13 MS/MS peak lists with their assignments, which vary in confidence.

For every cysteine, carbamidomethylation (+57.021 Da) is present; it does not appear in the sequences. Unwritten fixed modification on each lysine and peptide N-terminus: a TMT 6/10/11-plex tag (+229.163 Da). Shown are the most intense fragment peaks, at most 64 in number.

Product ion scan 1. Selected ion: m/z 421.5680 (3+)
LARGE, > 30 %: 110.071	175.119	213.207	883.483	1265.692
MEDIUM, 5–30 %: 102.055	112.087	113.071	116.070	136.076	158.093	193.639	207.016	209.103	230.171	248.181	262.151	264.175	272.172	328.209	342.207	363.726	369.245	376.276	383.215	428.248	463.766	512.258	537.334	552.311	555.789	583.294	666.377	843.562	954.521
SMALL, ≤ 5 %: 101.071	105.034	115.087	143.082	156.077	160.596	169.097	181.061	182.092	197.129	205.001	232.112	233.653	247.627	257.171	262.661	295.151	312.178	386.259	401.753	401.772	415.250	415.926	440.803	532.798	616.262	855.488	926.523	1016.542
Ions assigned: none
Plausible peptides: unassigned

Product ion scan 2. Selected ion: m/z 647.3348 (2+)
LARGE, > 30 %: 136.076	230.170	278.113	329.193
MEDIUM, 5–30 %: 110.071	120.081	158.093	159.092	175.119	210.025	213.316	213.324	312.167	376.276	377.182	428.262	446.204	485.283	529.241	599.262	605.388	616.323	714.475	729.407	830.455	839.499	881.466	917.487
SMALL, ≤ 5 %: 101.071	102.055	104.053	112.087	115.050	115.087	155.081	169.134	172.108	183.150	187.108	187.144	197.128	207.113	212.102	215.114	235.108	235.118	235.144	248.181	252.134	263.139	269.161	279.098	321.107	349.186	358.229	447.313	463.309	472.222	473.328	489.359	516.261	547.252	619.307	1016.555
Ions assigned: none
Plausible peptides: no reliable match

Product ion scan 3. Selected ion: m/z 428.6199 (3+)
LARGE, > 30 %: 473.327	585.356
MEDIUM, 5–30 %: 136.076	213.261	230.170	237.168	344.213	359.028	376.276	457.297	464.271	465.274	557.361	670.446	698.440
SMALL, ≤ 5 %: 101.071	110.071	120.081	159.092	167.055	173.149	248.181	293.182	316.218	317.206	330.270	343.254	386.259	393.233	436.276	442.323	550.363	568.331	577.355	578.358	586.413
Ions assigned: 101.07 immonium Q; 230.17 whole tag; 237.17 y2(2+); 376.28 y1; 473.33 y2; 557.36 a3; 568.33 b3-NH3; 585.36 b3; 586.41 y3; 670.45 a4; 698.44 b4
Plausible peptides:
1. QLNLLPK - possible, 55%
2. another sequence or form - possible, 45%

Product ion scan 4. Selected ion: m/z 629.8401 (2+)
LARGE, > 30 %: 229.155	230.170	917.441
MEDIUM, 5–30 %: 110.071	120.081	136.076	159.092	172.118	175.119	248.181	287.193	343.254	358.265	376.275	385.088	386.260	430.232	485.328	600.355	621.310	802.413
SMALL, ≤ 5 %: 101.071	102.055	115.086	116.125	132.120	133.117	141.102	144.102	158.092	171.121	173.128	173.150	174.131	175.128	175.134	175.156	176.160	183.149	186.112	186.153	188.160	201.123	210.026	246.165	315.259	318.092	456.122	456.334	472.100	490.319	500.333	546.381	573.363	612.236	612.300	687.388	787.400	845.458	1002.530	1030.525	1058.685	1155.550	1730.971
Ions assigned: none
Plausible peptides: not identified

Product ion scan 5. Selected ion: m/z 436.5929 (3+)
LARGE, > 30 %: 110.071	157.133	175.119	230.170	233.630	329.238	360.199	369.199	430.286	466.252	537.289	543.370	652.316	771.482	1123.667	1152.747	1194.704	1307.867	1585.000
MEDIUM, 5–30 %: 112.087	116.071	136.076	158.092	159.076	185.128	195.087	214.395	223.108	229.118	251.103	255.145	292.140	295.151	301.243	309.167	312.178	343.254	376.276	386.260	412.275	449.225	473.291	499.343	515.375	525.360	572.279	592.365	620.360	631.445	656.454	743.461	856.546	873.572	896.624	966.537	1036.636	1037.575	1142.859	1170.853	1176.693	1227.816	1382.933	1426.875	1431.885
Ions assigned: none
Plausible peptides: not identified

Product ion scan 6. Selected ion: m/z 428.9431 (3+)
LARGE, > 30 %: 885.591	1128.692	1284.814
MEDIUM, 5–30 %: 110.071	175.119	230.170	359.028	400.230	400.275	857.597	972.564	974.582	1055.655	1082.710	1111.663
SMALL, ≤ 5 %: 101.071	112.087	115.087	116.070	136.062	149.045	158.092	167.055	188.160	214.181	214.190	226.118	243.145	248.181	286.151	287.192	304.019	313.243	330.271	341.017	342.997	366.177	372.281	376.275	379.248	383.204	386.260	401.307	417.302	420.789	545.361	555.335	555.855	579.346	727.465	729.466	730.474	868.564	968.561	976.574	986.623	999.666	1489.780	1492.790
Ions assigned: 101.07 immonium Q; 112.09 immonium R-NH3; 158.09 y1-NH3; 175.12 y1; 230.17 whole tag; 286.15 y2-NH3; 287.19 b1; 372.28 a2; 379.25 y4(2+); 383.20 y3-NH3; 400.23 y3; 400.28 b2; 555.86 b6(2+); 857.60 a4; 868.56 b4-NH3; 885.59 b4; 1284.81 p
Plausible peptides:
1. GIQKPQR - probable, 85%
2. another sequence or form - unlikely, 15%
Precursor mass error: -0.4 ppm
Explained intensity: 50%
Residues whose order the peaks leave open: P5-Q6

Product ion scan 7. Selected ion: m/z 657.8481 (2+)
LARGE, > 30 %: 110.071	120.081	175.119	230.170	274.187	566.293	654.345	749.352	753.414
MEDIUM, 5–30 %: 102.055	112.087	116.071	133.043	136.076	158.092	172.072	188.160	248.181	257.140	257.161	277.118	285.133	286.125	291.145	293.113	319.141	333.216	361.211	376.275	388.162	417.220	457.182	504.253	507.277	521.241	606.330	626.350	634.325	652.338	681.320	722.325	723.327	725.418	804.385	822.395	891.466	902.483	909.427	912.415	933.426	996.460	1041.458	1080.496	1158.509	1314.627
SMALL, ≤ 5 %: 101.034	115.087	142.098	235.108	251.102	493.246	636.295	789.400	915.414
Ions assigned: none
Plausible peptides: no reliable match

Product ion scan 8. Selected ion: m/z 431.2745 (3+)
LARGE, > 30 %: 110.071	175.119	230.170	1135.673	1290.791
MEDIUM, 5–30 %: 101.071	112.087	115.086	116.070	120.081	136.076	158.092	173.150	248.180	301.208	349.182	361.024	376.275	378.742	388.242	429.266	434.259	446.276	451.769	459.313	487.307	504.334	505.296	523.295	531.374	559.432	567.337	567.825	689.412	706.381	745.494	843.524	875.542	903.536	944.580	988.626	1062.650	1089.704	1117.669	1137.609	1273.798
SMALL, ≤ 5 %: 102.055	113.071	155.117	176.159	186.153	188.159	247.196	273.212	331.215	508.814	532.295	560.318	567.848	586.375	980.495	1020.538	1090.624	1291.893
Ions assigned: 112.09 immonium R-NH3; 158.09 y1-NH3; 175.12 y1; 230.17 whole tag; 331.22 b1; 388.24 b2; 459.31 a3; 487.31 b3; 586.38 b4; 689.41 y4-NH3; 944.58 y7-NH3
Plausible peptides:
1. TGVVSSKR - likely, 70%
2. another sequence or form - unlikely, 30%

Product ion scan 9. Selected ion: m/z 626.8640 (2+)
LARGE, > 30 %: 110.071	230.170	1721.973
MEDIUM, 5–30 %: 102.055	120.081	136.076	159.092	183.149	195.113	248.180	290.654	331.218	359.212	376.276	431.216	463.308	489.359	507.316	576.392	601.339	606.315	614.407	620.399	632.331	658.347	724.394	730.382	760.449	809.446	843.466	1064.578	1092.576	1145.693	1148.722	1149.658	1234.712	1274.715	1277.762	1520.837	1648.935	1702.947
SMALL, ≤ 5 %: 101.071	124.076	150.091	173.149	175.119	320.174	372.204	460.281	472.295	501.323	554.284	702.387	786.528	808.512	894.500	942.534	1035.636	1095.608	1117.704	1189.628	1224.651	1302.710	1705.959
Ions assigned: none
Plausible peptides: no reliable match

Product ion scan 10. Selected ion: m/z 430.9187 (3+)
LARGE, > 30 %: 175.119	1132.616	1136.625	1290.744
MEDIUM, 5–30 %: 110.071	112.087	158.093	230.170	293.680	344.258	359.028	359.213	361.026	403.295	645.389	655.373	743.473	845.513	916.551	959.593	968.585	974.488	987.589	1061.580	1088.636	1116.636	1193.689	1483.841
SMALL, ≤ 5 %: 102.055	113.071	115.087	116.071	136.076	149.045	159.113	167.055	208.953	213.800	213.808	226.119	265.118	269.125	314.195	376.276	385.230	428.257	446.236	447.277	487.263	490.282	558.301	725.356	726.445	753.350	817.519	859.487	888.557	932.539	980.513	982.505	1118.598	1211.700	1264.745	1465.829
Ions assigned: 102.06 immonium E; 112.09 immonium R-NH3; 158.09 y1-NH3; 175.12 y1; 230.17 whole tag; 359.21 b1; 446.24 y4; 817.52 a3; 845.51 b3; 888.56 a4; 916.55 b4; 932.54 y6; 959.59 a5; 987.59 b5; 1088.64 a6; 1116.64 b6; 1290.74 p
Plausible peptides:
1. EKEAAER - possible, 55%
2. another sequence or form - possible, 45%

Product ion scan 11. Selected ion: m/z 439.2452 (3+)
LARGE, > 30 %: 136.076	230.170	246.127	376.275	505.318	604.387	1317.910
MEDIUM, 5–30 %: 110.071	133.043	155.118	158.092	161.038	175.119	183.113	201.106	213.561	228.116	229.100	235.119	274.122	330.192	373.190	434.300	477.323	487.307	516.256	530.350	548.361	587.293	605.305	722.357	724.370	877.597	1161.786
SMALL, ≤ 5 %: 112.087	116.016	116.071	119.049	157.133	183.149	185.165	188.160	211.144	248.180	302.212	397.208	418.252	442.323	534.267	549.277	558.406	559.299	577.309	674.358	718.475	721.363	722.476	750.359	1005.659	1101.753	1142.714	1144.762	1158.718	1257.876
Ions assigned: none
Plausible peptides: no peptide assigned

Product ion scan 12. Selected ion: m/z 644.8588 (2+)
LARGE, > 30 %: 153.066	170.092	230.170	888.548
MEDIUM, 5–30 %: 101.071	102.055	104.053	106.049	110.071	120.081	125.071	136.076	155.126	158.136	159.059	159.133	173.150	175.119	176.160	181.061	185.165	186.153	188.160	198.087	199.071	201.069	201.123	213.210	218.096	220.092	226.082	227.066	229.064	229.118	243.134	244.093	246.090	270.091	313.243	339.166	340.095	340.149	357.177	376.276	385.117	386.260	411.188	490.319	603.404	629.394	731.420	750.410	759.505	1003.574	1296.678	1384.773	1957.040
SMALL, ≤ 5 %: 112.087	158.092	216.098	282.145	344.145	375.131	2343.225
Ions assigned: none
Plausible peptides: no confident match

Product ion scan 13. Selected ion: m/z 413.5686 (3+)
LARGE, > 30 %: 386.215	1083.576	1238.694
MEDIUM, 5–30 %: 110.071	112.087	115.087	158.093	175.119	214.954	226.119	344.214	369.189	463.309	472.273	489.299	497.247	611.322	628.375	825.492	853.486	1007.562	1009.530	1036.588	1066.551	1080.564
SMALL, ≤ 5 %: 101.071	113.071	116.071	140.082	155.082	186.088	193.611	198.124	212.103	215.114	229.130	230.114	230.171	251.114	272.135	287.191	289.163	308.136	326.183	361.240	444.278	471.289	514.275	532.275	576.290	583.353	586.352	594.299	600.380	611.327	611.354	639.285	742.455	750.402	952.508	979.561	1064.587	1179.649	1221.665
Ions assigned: none
Plausible peptides: no confident match

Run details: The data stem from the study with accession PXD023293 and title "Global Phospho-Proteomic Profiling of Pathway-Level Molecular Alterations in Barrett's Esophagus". The sample comes from Homo sapiens. Digestion: trypsin. Data were collected on Q Exactive HF-X. Fragment m/z values are singly charged equivalents where a charge could be assigned, and as recorded otherwise.